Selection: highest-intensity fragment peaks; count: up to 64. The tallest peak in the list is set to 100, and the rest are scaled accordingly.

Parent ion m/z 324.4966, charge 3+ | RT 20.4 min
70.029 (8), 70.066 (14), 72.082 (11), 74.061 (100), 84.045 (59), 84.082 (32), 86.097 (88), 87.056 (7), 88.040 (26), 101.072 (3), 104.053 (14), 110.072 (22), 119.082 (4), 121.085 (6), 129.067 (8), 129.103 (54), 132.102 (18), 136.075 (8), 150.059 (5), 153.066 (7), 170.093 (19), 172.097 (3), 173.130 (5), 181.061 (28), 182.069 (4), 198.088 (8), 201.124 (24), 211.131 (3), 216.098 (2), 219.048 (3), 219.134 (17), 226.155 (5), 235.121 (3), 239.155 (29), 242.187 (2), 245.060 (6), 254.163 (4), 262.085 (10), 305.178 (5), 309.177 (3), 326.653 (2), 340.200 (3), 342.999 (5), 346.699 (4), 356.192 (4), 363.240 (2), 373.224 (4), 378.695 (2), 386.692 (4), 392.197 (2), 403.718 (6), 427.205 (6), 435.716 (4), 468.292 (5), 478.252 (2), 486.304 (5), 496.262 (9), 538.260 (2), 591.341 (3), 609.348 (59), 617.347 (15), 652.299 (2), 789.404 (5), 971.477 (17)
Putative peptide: TNM(ox)PRHSL
Certainty: confident
Elemental formula: C39H66N14O13S
Calculated monoisotopic mass: 970.4654 Da
Precursor mass error: +2.6 ppm
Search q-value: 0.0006
Protein: Delta and Notch-like epidermal growth factor-related receptor (DNER, Q8NFT8)
Species: Homo sapiens
Measured neutral mass: 970.468 Da
Peak labels:
  70.066 imm. P
  74.061 a1
  86.097 imm. L/I
  87.056 imm. N
  104.053 imm. M
  110.072 imm. H
  132.102 y1
  198.088 b2-H2O
  201.124 y2-H2O
  216.098 b2
  219.134 y2
  254.163 internal PR
  262.085 internal NM(ox)
  305.178 y5²⁺
  346.699 y6-CH4SO²⁺
  356.192 y3
  378.695 y6²⁺
  403.718 y7-CH4SO²⁺
  427.205 y7-NH3²⁺
  435.716 y7²⁺
  478.252 internal PRHS
  591.341 y5-H2O
  609.348 y5
  971.477 precursor

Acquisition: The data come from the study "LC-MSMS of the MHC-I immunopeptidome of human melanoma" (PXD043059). The biological material was derived from Homo sapiens. Sample details: extract: MHC class I immunoprecipitated peptides. Digestion enzyme: none used. Note that the instrument was orbitrap.